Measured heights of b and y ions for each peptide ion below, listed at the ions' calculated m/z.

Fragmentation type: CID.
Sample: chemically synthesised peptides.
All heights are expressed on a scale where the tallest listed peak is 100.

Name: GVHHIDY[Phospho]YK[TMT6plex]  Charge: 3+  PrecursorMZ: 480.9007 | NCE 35
157.097 Th / 3 b2
216.111 Th / 15 b4 2+
270.173 Th / 6 y2 2+
294.156 Th / 4 b3
330.167 Th / 25 b6 2+
376.276 Th / 100 y1
391.688 Th / 4 y3 2+
431.215 Th / 17 b4
449.201 Th / 68 y4 2+
451.681 Th / 96 b7 2+
505.743 Th / 13 y5 2+
533.213 Th / 25 b8 2+
539.339 Th / 64 y2
544.299 Th / 14 b5
574.273 Th / 26 y6 2+
642.802 Th / 69 y7 2+
659.326 Th / 15 b6
782.369 Th / 15 y3
897.396 Th / 3 y4
902.356 Th / 13 b7
1010.480 Th / 3 y5

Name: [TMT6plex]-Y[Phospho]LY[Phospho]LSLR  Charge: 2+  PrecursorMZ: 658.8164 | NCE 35
244.663 Th / 1 y4 2+
288.203 Th / 32 y2
375.235 Th / 87 y3
473.200 Th / 44 b1
488.319 Th / 30 y4
586.284 Th / 19 b2
731.349 Th / 16 y5
829.314 Th / 59 b3
844.433 Th / 43 y6
942.398 Th / 100 b4
1029.430 Th / 18 b5
1142.514 Th / 31 b6

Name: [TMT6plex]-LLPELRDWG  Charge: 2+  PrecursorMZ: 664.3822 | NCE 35
262.119 Th / 2 y2
343.254 Th / 100 b1
377.146 Th / 3 y3
436.717 Th / 2 y7 2+
456.338 Th / 38 b2
476.313 Th / 10 b6 2+
493.259 Th / 2 y8 2+
533.827 Th / 62 b7 2+
553.391 Th / 2 b3
626.866 Th / 23 b8 2+
646.331 Th / 77 y5
682.434 Th / 44 b4
775.373 Th / 1 y6
795.518 Th / 5 b5
872.426 Th / 31 y7
951.619 Th / 1 b6
985.510 Th / 21 y8
1066.646 Th / 3 b7

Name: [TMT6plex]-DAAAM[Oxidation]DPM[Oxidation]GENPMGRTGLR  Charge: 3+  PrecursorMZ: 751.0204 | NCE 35
487.271 Th / 2 b3
501.269 Th / 6 y9 2+
558.308 Th / 2 b4
716.345 Th / 100 y13 2+
820.371 Th / 35 b6

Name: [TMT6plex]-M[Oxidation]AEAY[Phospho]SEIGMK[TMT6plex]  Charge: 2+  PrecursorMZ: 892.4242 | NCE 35
376.276 Th / 89 y1
377.206 Th / 35 b1
447.252 Th / 1 y6 2+
448.243 Th / 15 b2
507.316 Th / 18 y2
564.338 Th / 100 y3
577.285 Th / 34 b3
604.285 Th / 2 y8 2+
648.322 Th / 15 b4
668.807 Th / 1 y9 2+
677.422 Th / 65 y4
704.325 Th / 3 y10 2+
806.464 Th / 22 y5
893.496 Th / 2 y6
978.384 Th / 2 b6
1107.427 Th / 28 b7
1136.526 Th / 24 y7
1207.563 Th / 53 y8
1220.511 Th / 37 b8
1277.532 Th / 12 b9
1336.606 Th / 4 y9
1407.643 Th / 35 y10
1408.573 Th / 47 b10

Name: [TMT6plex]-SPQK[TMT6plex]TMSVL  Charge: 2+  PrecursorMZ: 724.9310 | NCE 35
317.202 Th / 18 b1
318.202 Th / 2 y3
450.289 Th / 10 b4 2+
500.813 Th / 22 b5 2+
542.314 Th / 3 b3
566.833 Th / 55 y8 2+
609.849 Th / 89 b7 2+
659.384 Th / 100 b8 2+
899.571 Th / 2 b4
907.548 Th / 4 y6
1000.619 Th / 1 b5
1035.607 Th / 1 y7
1131.660 Th / 3 b6
1132.660 Th / 42 y8
1218.692 Th / 1 b7

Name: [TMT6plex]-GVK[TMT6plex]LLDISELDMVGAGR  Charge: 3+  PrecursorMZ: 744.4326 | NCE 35
230.137 Th / 4 y5 2+
287.192 Th / 1 b1
360.199 Th / 3 y4
372.263 Th / 6 b3 2+
386.260 Th / 2 b2
428.805 Th / 11 b4 2+
459.267 Th / 4 y5
485.347 Th / 11 b5 2+
542.860 Th / 100 b6 2+
590.308 Th / 38 y6
599.402 Th / 11 b7 2+
642.918 Th / 15 b8 2+
688.348 Th / 1 y13 2+
705.335 Th / 10 y7
707.440 Th / 24 b9 2+
763.982 Th / 10 b10 2+
818.419 Th / 10 y8
821.495 Th / 76 b11 2+
856.602 Th / 2 b4
887.015 Th / 8 b12 2+
923.519 Th / 4 y15 2+
936.549 Th / 7 b13 2+
947.461 Th / 5 y9
965.060 Th / 6 b14 2+
969.686 Th / 1 b5
973.053 Th / 2 y16 2+
1000.579 Th / 3 b15 2+
1029.089 Th / 5 b16 2+
1034.494 Th / 13 y10
1084.713 Th / 2 b6
1147.578 Th / 31 y11
1262.604 Th / 6 y12
1375.689 Th / 2 y13
1488.773 Th / 1 y14

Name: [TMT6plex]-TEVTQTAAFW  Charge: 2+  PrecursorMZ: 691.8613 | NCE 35
205.097 Th / 7 y1
352.166 Th / 48 y2
423.203 Th / 12 y3
460.260 Th / 2 b2
494.240 Th / 5 y4
559.329 Th / 14 b3
595.287 Th / 10 y5
660.377 Th / 19 b4
723.346 Th / 2 y6
788.435 Th / 12 b5
824.394 Th / 7 y7
889.483 Th / 7 b6
960.520 Th / 29 b7
1031.557 Th / 100 b8
1178.625 Th / 19 b9

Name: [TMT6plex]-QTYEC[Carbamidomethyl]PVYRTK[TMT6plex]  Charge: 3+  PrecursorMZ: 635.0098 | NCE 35
188.642 Th / 3 y1 2+
317.216 Th / 3 y3 2+
358.229 Th / 13 b1
376.276 Th / 18 y1
448.282 Th / 1 y5 2+
459.276 Th / 16 b2
477.323 Th / 21 y2
496.808 Th / 12 y6 2+
576.823 Th / 100 y7 2+
622.340 Th / 27 b3
641.345 Th / 3 y8 2+
713.853 Th / 10 b9 2+
722.876 Th / 19 y9 2+
751.382 Th / 64 b4
764.377 Th / 4 b10 2+
773.400 Th / 52 y10 2+
796.488 Th / 1 y4
895.556 Th / 4 y5
911.413 Th / 19 b5
992.609 Th / 4 y6
1008.466 Th / 4 b6
1107.534 Th / 8 b7

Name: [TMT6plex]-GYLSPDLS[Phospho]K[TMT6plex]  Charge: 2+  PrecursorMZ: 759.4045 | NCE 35
287.192 Th / 2 b1
376.276 Th / 59 y1
434.723 Th / 3 y5 2+
450.255 Th / 12 b2
543.274 Th / 7 y2
563.339 Th / 22 b3
616.312 Th / 2 y8 2+
650.371 Th / 42 b4
656.358 Th / 32 y3
747.424 Th / 5 b5
771.385 Th / 10 y4
862.451 Th / 100 b6
868.438 Th / 15 y5
955.470 Th / 5 y6
975.535 Th / 11 b7
1068.554 Th / 2 y7
1142.533 Th / 8 b8
1231.617 Th / 2 y8

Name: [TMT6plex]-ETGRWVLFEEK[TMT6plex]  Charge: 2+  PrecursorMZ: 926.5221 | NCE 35
359.213 Th / 6 b1
376.276 Th / 28 y1
430.235 Th / 3 b5 2+
460.260 Th / 3 b2
505.318 Th / 17 y2
517.282 Th / 1 b3
590.334 Th / 2 y7 2+
609.845 Th / 5 b8 2+
634.361 Th / 14 y3
668.385 Th / 2 y8 2+
673.383 Th / 14 b4
674.367 Th / 11 b9 2+
696.896 Th / 9 y9 2+
738.888 Th / 13 b10 2+
747.419 Th / 100 y10 2+
781.429 Th / 21 y4
859.462 Th / 4 b5
894.513 Th / 76 y5
958.531 Th / 8 b6
993.582 Th / 6 y6
1071.615 Th / 12 b7
1179.661 Th / 20 y7
1218.683 Th / 12 b8
1335.762 Th / 1 y8
1347.726 Th / 32 b9
1392.784 Th / 3 y9
1476.768 Th / 32 b10
1493.831 Th / 7 y10

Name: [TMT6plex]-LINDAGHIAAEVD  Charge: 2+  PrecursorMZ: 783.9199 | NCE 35
343.254 Th / 2 b1
456.338 Th / 1 b2
475.766 Th / 26 b7 2+
532.309 Th / 23 b8 2+
567.827 Th / 36 b9 2+
570.381 Th / 1 b3
603.346 Th / 30 b10 2+
617.314 Th / 1 y6
667.867 Th / 100 b11 2+
685.408 Th / 13 b4
717.401 Th / 53 b12 2+
754.373 Th / 2 y7
756.445 Th / 9 b5
813.467 Th / 7 b6
882.432 Th / 3 y9
950.526 Th / 9 b7
1063.610 Th / 8 b8
1134.647 Th / 2 b9
1224.585 Th / 1 y12

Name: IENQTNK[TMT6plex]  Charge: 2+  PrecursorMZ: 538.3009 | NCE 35
243.134 Th / 26 b2
357.177 Th / 12 b3
360.216 Th / 8 y4 2+
376.276 Th / 42 y1
417.238 Th / 100 y5 2+
481.759 Th / 23 y6 2+
485.235 Th / 40 b4
490.319 Th / 79 y2
586.283 Th / 29 b5
591.366 Th / 83 y3
700.326 Th / 18 b6
719.425 Th / 23 y4
833.468 Th / 33 y5

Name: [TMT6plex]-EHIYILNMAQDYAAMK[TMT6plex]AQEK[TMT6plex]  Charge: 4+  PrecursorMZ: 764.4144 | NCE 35
248.639 Th / 4 b2 2+
305.182 Th / 2 b3 2+
359.213 Th / 4 b1
376.276 Th / 45 y1
386.713 Th / 12 b4 2+
421.921 Th / 2 y7 3+
443.255 Th / 31 b5 2+
445.600 Th / 2 y8 3+
496.272 Th / 10 b2
499.797 Th / 22 b6 2+
505.318 Th / 20 y2
531.340 Th / 18 y5 2+
556.819 Th / 67 b7 2+
580.983 Th / 8 y11 3+
596.860 Th / 22 y6 2+
604.662 Th / 8 y12 3+
609.356 Th / 18 b3
622.339 Th / 49 b8 2+
632.378 Th / 45 y7 2+
633.377 Th / 33 y3
648.343 Th / 10 y13 3+
657.858 Th / 27 b9 2+
667.897 Th / 22 y8 2+
686.357 Th / 18 y14 3+
704.414 Th / 37 y4
721.887 Th / 53 b10 2+
724.052 Th / 31 y15 3+
749.429 Th / 100 y9 2+
772.419 Th / 18 b4
779.400 Th / 31 b11 2+
784.415 Th / 14 b16 3+
806.942 Th / 35 y10 2+
808.094 Th / 43 b17 3+
816.101 Th / 10 y17 3+
850.780 Th / 33 b18 3+
853.795 Th / 12 y18 3+
860.932 Th / 27 b12 2+
870.971 Th / 53 y11 2+
885.503 Th / 14 b5
893.794 Th / 35 b19 3+
896.451 Th / 45 b13 2+
899.482 Th / 6 y19 3+
906.490 Th / 84 y12 2+
931.969 Th / 47 b14 2+
972.010 Th / 18 y13 2+
997.489 Th / 27 b15 2+
998.587 Th / 29 b6
1029.032 Th / 29 y14 2+
1061.672 Th / 4 y5
1085.574 Th / 16 y15 2+
1112.630 Th / 2 b7
1142.116 Th / 4 y16 2+
1176.118 Th / 2 b16 2+
1211.637 Th / 4 b17 2+
1223.647 Th / 2 y17 2+
1314.708 Th / 4 b9